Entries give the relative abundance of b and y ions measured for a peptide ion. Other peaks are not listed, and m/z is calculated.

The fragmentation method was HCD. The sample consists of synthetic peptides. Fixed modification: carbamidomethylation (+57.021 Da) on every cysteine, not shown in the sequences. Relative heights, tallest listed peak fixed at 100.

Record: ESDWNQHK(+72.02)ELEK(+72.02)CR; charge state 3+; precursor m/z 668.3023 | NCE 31
175.119	100	y1
217.082	32	b2
332.109	16	b3
760.290	9	b6
777.392	1	y5
834.879	1	b12++
897.349	5	b7
1097.465	5	b8
1226.507	3	b9
1243.610	3	y8
1468.634	9	b11

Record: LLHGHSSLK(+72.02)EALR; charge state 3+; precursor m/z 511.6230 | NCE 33
175.119	44	y1
227.175	11	b2
279.661	6	b5++
288.203	21	y2
323.177	6	b6++
344.703	11	y5++
359.240	39	y3
364.234	11	b3
366.693	6	b7++
401.245	6	y6++
421.256	5	b4
488.277	100	y8++
488.283	100	y4
523.293	4	b9++
556.807	18	y9++
558.315	9	b5
585.317	13	y10++
587.814	3	b10++
645.347	18	b6
653.847	59	y11++
688.399	94	y5
710.389	10	y12++
732.379	11	b7
801.483	32	y6
845.463	9	b8
888.515	26	y7
975.547	47	y8
1112.606	16	y9
1169.627	16	y10

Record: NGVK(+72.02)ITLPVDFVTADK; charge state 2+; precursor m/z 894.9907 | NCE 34
147.113	10	y1
172.072	33	b2
262.140	7	y2
271.140	47	b3
333.177	5	y3
434.225	26	y4
471.256	39	b4
533.293	10	y5
584.340	3	b5
680.361	17	y6
685.388	2	b6
795.388	15	y7
894.457	10	y8
991.509	100	y9
1104.594	21	y10
1205.641	62	y11
1318.725	30	y12
1518.841	15	y13

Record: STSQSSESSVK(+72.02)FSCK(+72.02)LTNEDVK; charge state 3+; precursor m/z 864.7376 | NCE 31
147.113	49	y1
189.087	25	b2
246.181	25	y2
361.208	16	y3
490.251	19	y4
491.210	5	b5
509.774	5	y8++
578.242	5	b6
604.294	17	y5
664.304	20	b12++
705.341	100	y6
707.284	3	b7
707.820	26	b13++
794.316	9	b8
818.425	41	y7
980.417	7	b10
1018.542	22	y8
1412.673	6	y11

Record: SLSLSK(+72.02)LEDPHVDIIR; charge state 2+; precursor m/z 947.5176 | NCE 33
175.119	9	y1
201.123	13	b2
288.155	20	b3
288.203	3	y2
401.239	7	b4
401.287	11	y3
488.271	4	b5
516.314	10	y4
547.285	1	y9++
603.828	1	y10++
615.382	5	y5
688.388	1	b6
703.886	2	y11++
747.402	3	y12++
752.441	3	y6
801.472	1	b7
803.944	1	y13++
847.460	2	y14++
849.494	100	y7
964.521	11	y8
1045.541	1	b9
1093.564	23	y9
1206.648	25	y10
1279.653	2	b11
1378.721	1	b12
1406.764	8	y11
1493.796	14	y12
1606.880	2	y13
1693.912	2	y14

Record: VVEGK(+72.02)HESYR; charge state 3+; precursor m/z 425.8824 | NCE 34
175.119	48	y1
199.144	10	b2
338.182	16	y2
346.162	65	y5++
425.214	79	y3
426.217	20	b7++
446.220	19	y6++
474.730	36	y7++
539.252	17	y8++
554.257	76	y4
588.786	13	y9++
691.316	100	y5
891.432	7	y6
948.453	38	y7
1077.496	8	y8

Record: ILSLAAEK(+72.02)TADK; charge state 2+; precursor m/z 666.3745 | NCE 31
147.113	100	y1
227.175	60	b2
314.207	69	b3
333.177	13	y3
382.195	10	y6++
427.292	3	b4
434.225	18	y4
498.329	2	b5
500.290	2	b9++
553.290	1	y10++
569.366	1	b6
634.341	36	y5
763.383	20	y6
834.420	54	y7
905.457	57	y8
999.572	4	b9
1018.542	17	y9
1070.609	1	b10
1105.573	80	y10
1218.658	9	y11

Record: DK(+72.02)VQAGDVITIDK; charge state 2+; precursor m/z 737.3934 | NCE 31
147.113	14	y1
262.140	16	y2
316.150	100	b2
375.224	6	y3
402.229	2	y7++
415.219	29	b3
443.219	3	b8++
476.271	23	y4
530.288	1	y10++
543.277	4	b4
550.285	3	b10++
589.356	6	y5
614.314	4	b5
671.336	2	b6
688.424	6	y6
786.363	2	b7
803.451	6	y7
860.472	15	y8
931.509	30	y9
998.515	1	b9
1059.568	27	y10
1099.563	1	b10
1158.636	23	y11
1212.647	1	b11
1327.674	1	b12

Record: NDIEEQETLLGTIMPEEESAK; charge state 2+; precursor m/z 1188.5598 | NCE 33
147.113	7	y1
218.150	5	y2
230.077	28	b2
305.182	15	y3
343.161	25	b3
434.225	15	y4
472.204	9	b4
563.267	17	y5
601.246	7	b5
692.310	3	y6
729.305	8	b6
789.362	100	y7
858.348	4	b7
920.403	39	y8
959.395	4	b8
1033.487	7	y9
1134.535	10	y10
1191.556	36	y11
1304.640	24	y12
1518.772	7	y14